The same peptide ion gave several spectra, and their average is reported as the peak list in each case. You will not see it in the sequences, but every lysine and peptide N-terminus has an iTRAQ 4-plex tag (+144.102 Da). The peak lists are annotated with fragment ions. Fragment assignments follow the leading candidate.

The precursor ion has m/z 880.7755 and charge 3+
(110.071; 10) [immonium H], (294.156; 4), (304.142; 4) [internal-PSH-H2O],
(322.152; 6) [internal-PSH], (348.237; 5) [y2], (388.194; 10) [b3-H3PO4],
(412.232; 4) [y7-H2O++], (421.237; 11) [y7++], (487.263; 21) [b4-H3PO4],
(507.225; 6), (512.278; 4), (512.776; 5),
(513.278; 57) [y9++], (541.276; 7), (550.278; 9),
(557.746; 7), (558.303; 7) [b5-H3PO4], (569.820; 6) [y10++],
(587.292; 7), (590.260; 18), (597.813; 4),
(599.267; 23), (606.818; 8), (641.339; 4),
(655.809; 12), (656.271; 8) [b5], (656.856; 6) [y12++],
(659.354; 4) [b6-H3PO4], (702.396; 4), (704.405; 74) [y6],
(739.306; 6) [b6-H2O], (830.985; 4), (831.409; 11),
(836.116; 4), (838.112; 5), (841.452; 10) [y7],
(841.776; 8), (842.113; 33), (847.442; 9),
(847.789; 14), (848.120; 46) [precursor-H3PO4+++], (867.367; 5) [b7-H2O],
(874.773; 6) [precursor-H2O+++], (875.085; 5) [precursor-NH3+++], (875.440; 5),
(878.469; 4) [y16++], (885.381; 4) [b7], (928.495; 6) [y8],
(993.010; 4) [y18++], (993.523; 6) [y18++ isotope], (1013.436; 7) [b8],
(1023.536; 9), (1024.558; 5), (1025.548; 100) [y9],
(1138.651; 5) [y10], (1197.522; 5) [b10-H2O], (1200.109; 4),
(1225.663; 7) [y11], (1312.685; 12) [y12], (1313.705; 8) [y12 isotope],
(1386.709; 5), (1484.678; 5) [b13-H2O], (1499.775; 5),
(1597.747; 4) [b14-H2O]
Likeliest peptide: SSS[+79.9663]VATQQTTLSSIPSHPSTAGK
Posterior probability: 50%
Other contenders: SS[+79.9663]SVATQQTTLSSIPSHPSTAGK (35%); S[+79.9663]SSVATQQTTLSSIPSHPSTAGK (15%)
Too few site-determining ions to place the modification firmly.

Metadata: Origin (species): Mus musculus. Fragmentation type: HCD.